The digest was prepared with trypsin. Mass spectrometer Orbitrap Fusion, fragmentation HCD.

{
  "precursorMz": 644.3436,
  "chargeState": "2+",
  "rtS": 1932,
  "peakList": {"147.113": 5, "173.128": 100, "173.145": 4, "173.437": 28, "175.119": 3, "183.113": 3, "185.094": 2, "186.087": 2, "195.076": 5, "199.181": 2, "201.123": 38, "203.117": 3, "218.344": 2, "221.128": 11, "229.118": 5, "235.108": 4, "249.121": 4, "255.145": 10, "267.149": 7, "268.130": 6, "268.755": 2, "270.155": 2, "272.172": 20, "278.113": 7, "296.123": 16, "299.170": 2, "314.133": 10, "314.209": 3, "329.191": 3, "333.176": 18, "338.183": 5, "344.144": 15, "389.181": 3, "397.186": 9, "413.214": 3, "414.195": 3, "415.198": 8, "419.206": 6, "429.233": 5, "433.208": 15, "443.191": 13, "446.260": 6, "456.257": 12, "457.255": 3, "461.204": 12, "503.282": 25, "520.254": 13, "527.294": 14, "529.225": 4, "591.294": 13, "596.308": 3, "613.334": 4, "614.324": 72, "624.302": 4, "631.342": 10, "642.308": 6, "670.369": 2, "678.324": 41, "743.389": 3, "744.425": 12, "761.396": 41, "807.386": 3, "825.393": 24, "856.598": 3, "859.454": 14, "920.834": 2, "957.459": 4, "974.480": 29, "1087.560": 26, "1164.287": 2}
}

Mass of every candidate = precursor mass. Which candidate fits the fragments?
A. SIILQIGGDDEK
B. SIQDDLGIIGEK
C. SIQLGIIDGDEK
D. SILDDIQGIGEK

Final answer: D, SILDDIQGIGEK. Number of matched b and y ions: 5 for A, 5 for B, 3 for C and 12 for D.

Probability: 99%
Assigned peaks: 147.113 = y1 | 173.128 = a2 | 183.113 = b2-H2O | 186.087 = internal QG | 201.123 = b2 | 229.118 = internal LD | 299.170 = internal IQG | 314.209 = b3 | 333.176 = y3 | 344.144 = internal LDD | 414.195 = internal DIQG | 429.233 = b4 | 446.260 = y4 | 503.282 = y5 | 613.334 = y6-H2O | 631.342 = y6 | 744.425 = y7 | 825.393 = b8-NH3 | 859.454 = y8 | 957.459 = y9-NH3 | 974.480 = y9 | 1087.560 = y10